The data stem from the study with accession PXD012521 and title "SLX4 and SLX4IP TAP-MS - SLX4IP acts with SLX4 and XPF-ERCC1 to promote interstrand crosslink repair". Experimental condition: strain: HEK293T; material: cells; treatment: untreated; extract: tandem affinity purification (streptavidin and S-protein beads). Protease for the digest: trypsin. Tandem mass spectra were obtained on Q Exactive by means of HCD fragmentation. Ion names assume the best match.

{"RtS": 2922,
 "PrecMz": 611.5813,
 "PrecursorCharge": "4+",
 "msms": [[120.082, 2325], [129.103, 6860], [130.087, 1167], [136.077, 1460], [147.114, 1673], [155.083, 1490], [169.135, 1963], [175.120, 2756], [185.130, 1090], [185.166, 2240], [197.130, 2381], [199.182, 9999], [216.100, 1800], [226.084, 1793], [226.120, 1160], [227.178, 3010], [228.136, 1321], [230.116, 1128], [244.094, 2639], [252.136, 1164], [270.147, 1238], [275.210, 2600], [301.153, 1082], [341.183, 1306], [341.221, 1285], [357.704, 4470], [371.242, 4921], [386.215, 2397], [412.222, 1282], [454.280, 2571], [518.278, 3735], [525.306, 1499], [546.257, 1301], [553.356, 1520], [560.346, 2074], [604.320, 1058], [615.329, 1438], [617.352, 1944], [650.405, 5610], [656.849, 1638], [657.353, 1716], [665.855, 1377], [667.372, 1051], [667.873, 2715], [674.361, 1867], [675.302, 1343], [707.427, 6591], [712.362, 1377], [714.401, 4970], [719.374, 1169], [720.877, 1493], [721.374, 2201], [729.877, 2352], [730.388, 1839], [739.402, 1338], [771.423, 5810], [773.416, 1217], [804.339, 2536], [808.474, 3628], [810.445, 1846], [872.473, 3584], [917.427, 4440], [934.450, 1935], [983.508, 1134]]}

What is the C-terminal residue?
Arginine, written R.

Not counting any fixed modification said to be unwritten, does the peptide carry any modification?
Yes: oxidation on M20.

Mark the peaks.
[(707.427, "y7-CH4SO+"), (771.423, "y7+"), (650.405, "y6-CH4SO+"), (714.401, "y6+"), (371.242, "y3+"), (357.704, "y6++"), (917.427, "b9+"), (518.278, "y4+"), (808.474, "y8-CH4SO+"), (872.473, "y8+"), (175.120, "y1+"), (454.280, "y4-CH4SO+"), (804.339, "b8+"), (386.215, "y7++"), (729.877, "b14++"), (721.374, "b14-NH3++"), (617.352, "y5+"), (657.353, "b13-H2O++ 13C"), (656.849, "b13-H2O++"), (720.877, "b14-H2O++"), (615.329, "b12++"), (665.855, "b13++"), (675.302, "b7+"), (546.257, "b6+"), (301.153, "b3+")]

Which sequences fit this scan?
KGDSSAEELKLATQLTGPVM(ox)PVR
Conf.: 99%

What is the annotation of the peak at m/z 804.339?
What appears at m/z 804.339 is b8+, namely the first 8 residues (KGDSSAEE), charge 1+.

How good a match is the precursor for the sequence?
Calc. m/z 611.5770, error +7.1 ppm.

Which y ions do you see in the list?
y1, y3, y4, y5, y6, y7 and y8.

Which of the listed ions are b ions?
b3, b6, b7, b8, b9, b12, b13 and b14.